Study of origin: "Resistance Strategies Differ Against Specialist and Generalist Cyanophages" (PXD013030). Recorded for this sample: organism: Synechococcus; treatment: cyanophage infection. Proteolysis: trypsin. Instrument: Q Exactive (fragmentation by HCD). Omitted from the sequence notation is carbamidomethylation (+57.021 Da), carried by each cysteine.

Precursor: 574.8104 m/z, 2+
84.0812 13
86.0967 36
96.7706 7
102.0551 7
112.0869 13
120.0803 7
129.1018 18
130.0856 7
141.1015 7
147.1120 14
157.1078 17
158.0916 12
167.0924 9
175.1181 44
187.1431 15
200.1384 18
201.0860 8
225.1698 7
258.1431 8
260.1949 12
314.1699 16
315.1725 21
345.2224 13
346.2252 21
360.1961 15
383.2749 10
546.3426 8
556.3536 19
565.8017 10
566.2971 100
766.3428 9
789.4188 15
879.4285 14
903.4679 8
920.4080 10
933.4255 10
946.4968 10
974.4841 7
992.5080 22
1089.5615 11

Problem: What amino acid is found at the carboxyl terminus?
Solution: The residue is arginine (R).

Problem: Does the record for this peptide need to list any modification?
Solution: No modifications to list.

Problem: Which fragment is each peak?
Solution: y1 at 175.12, y3 at 360.20, y6 at 766.34, y7 at 879.43, y8 at 992.51, b3 at 383.27, b4 at 546.34, b6 at 789.42, b7 at 903.47, y1-H2O at 157.11, y1-NH3 at 158.09, precursor-H2O++ at 565.80, precursor-NH3++ at 566.30, immonium L/I at 86.10, immonium E at 102.06, immonium R-NH3 at 112.09

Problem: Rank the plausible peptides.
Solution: {"RIIYNENAR": "99%"}

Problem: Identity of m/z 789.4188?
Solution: The peak at m/z 789.4188 is b6: the first 6 residues (RIIYNE), charge 1+.

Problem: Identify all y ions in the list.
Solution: y1, y3, y6, y7 and y8.